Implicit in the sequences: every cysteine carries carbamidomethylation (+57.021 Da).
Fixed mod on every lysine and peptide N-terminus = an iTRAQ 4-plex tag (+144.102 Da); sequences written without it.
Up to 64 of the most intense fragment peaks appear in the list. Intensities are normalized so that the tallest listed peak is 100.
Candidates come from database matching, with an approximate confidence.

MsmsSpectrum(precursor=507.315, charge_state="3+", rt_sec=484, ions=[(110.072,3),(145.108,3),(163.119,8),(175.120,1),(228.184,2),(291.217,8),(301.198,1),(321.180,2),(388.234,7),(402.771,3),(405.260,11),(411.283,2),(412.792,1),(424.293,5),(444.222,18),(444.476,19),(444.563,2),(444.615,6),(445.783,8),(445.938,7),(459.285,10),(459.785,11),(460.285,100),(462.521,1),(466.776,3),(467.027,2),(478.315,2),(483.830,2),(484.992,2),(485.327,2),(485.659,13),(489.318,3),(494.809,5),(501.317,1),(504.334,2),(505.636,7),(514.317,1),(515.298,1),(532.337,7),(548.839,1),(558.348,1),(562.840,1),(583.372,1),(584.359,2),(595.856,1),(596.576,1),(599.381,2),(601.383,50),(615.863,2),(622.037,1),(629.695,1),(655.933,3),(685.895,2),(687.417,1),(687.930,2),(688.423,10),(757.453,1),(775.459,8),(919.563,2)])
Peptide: KDKDPVNK
Est. probability: 0.99
Lower-ranked matches: none in contention
Chemical formula: C56[13C]12H118N16[15N]4O18
Calculated monoisotopic mass: 1518.9217 Da
Bond coverage: 6 of 7
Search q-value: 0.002
Organism: Homo sapiens
Order taken from the database: K1-D2
Identified fragments: {"145.108": "cleaved tag", "291.217": "y1", "301.198": "y4^2", "388.234": "y2-17", "402.771": "b3^2", "405.260": "y2", "460.285": "b4^2", "494.809": "y6^2", "501.317": "p-18^3", "504.334": "y3", "532.337": "b2", "558.348": "b6^2", "583.372": "y4-18", "584.359": "y4-17", "601.383": "y4", "919.563": "b4"}

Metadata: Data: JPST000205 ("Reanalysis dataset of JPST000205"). The sample analysed here came from Homo sapiens. Experimental condition: strain: HCT116; material: cells; health: colorectal cancer; itraq mix: metastatic clone (116, 117) vs non-metastatic parent clone (114, 115). The peptides result from digestion with trypsin. Instrument: LTQ Orbitrap Velos.